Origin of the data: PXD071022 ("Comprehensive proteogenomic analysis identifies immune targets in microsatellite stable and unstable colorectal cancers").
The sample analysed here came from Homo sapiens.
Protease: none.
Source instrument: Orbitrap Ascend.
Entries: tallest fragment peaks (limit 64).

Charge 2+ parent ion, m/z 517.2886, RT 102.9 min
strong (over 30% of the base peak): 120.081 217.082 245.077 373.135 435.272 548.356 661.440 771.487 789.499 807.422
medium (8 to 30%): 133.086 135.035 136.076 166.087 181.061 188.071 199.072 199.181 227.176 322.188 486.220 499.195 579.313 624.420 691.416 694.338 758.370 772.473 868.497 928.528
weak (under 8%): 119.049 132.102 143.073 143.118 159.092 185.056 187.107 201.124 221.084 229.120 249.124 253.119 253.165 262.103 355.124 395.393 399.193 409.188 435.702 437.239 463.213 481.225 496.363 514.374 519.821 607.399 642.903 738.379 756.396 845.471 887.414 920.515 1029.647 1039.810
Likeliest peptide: DEQLLLRF, high
PTMs: none; Chemical formula: C47H76N12O14; Mass error: +2.2 ppm; Explained intensity: 55%; Bonds covered: 6 of 7; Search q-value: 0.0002; Protein: Fermitin family homolog 1 (FERMT1, Q9BQL6); Protein's organism: Homo sapiens; Measured neutral mass: 1032.563 Da
Ions assigned: 120.081 immonium F | 166.087 y(1) | 199.181 int LL-CO | 217.082 a(2) | 227.176 int LL | 245.077 b(2) | 322.188 y(2) | 355.124 b(3)-H2O | 373.135 b(3) | 435.272 y(3) | 486.220 b(4) | 496.363 int LLLR | 548.356 y(4) | 661.440 y(5) | 772.473 y(6)-NH3 | 789.499 y(6) | 868.497 b(7)